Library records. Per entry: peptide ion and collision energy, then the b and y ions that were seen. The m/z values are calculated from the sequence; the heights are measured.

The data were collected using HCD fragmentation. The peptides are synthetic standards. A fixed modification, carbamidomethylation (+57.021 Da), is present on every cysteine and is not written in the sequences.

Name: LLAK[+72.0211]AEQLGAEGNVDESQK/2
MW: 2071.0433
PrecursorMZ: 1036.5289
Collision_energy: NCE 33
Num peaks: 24
147.113 126 y1
227.175 272 b2
275.171 30 y2
298.213 120 b3
362.203 250 y3
491.246 241 y4
498.329 172 b4
569.366 107 b5
606.273 425 y5
698.408 89 b6
705.341 117 y6
752.350 41 y14++
819.384 85 y7
826.467 92 b7
876.406 425 y8
939.551 68 b8
1005.448 266 y9
1076.485 197 y10
1133.507 999 y11
1246.591 411 y12
1374.650 122 y13
1503.692 200 y14
1574.729 273 y15
1774.845 31 y16

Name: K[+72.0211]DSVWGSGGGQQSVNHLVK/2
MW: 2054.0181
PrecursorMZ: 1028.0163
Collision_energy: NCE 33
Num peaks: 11
147.113 208 y1
316.150 594 b2
403.182 659 b3
610.367 270 y5
777.395 183 y15++
796.468 201 y7
1166.628 172 y11
1223.649 197 y12
1310.681 246 y13
1367.703 999 y14
1553.782 465 y15

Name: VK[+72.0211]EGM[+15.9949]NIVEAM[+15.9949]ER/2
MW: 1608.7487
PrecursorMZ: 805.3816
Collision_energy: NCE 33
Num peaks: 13
175.119 999 y1
300.192 663 b2
304.162 92 y2
429.234 284 b3
451.197 105 y3
522.234 262 y4
651.277 304 y5
750.345 682 y6
863.429 158 y7
977.472 188 y8
1124.507 90 y9
1181.529 272 y10
1310.572 369 y11

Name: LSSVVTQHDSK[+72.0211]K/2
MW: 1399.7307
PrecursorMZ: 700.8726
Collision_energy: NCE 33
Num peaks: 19
147.113 101 y1
201.123 175 b2
288.155 130 b3
347.229 68 y2
387.224 118 b4
434.261 144 y3
458.230 136 y7++
507.764 195 y8++
549.288 225 y4
600.815 218 y10++
644.331 290 y11++
686.347 411 y5
814.405 145 y6
915.453 999 y7
1014.521 711 y8
1113.590 179 y9
1200.622 225 y10
1254.632 50 b11
1287.654 98 y11

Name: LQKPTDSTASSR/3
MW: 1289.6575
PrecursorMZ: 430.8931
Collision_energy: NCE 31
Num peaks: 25
175.119 230 y1
210.614 10 y4++
242.150 272 b2
261.138 70 y5++
262.151 97 y2
342.190 46 b6++
349.183 715 y3
362.167 44 y7++
370.245 23 b3
385.706 32 b7++
420.220 999 y4
436.230 21 b8++
461.217 240 y9++
515.264 38 b10++
521.268 272 y5
525.265 341 y10++
558.780 2 b11++
589.294 35 y11++
608.300 344 y6
683.372 61 b6
723.327 100 y7
770.404 44 b7
824.374 70 y8
871.452 13 b8
921.427 446 y9

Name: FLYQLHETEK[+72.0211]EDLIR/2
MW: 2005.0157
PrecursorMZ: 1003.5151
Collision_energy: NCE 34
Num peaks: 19
175.119 893 y1
261.160 950 b2
288.203 128 y2
401.287 873 y3
424.223 201 b3
516.314 190 y4
552.282 220 b4
645.357 119 y5
665.366 95 b5
671.336 91 y10++
745.862 151 b11++
845.473 259 y6
873.439 241 y13++
931.467 841 b7
974.515 179 y7
1075.563 763 y8
1204.606 679 y9
1341.664 999 y10
1454.749 250 y11

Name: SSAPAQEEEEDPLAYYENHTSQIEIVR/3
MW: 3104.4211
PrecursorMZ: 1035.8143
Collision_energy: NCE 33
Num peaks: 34
175.071 80 b2
175.119 279 y1
246.108 87 b3
274.187 153 y2
343.161 76 b4
387.271 236 y3
414.198 55 b5
516.314 239 y4
541.801 87 y9++
542.257 160 b6
598.823 36 y10++
629.398 144 y5
663.344 36 y11++
744.876 232 y12++
757.457 126 y6
800.342 37 b8
826.407 309 y13++
844.489 509 y7
861.926 300 y14++
945.536 591 y8
966.994 999 y16++
1024.508 203 y17++
1082.595 420 y9
1089.029 116 y18++
1153.550 147 y19++
1196.638 432 y10
1218.072 127 y20++
1282.593 139 y21++
1325.681 500 y11
1382.141 67 y23++
1488.744 553 y12
1651.807 395 y13
1722.845 252 y14
1932.981 99 y16